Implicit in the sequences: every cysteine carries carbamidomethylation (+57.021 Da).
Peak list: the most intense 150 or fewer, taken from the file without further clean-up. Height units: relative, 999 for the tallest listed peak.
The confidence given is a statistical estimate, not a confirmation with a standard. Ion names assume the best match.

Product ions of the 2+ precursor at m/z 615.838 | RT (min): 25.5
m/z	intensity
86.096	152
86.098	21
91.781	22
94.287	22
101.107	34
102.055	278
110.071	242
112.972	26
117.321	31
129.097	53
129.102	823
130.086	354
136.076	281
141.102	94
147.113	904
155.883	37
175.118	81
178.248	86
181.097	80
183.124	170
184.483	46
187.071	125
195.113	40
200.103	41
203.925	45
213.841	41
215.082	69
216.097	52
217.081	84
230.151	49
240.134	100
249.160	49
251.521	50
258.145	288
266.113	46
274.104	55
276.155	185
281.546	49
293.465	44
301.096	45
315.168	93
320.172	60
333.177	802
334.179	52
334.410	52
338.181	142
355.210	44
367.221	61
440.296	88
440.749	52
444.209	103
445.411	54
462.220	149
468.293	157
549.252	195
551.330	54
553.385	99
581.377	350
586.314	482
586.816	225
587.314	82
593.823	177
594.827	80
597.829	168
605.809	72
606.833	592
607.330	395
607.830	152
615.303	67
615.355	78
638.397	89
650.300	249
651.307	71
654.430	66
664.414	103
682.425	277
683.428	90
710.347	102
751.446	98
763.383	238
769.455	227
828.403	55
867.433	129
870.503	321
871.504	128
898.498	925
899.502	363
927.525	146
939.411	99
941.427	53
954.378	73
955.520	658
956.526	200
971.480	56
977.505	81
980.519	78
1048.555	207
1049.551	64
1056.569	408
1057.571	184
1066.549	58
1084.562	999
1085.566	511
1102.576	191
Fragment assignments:
mz,ion
147.11,y1+ +K
276.16,y2+ +E
333.18,y3+ +G
462.22,y4+ +E
549.25,y5+ +S
650.30,y6+ +T
763.38,y7+ +L
1048.56,y10+ +ATI
183.12,b1+ +(+26.02)-R
355.21,b3+ +AT
468.29,b4+ +I
581.38,b5+ +L
682.43,b6+ +T
769.46,b7+ +S
898.50,b8+ +E
955.52,b9+ +G
1084.56,b10+ +E
129.10,y1-H2O+
130.09,y1-NH3+
258.15,y2-H2O+
315.17,y3-H2O+
444.21,y4-H2O+
338.18,b3-NH3+
664.41,b6-H2O+
751.45,b7-H2O+
440.75,b8-H2O++
1066.55,b10-H2O+
440.30,a4+
553.39,a5+
654.43,a6+
870.50,a8+
927.53,a9+
1056.57,a10+
606.83,precursor-H2O++
187.07,int. EG
217.08,int. SE
274.10,int. SEG
86.10,imm(L/I)
101.11,imm(K)
102.06,imm(E)
334.18,y3+ 13C
607.33,precursor-H2O++ 13C
607.83,precursor-H2O++ 13C2
651.31,y6+ 13C
683.43,b6+ 13C
871.50,a8+ 13C
899.50,b8+ 13C
956.53,b9+ 13C
1049.55,y10+ 13C
1057.57,a10+ 13C
1085.57,b10+ 13C
Leading candidate: (+26.02)-RATILTSEGEK
Estimated confidence: fairly high
Bond coverage: 9 of 10

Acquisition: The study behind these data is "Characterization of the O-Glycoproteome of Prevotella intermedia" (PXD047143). The sample was taken from Prevotella intermedia ATCC 25611 = DSM 20706. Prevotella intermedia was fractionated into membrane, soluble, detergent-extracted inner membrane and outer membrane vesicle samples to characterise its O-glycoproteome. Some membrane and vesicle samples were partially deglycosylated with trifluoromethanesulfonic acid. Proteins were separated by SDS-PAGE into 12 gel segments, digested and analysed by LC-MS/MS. Sample conditions: strain: ATCC 25611. Proteins were digested with trypsin. Source instrument: Orbitrap Fusion Lumos.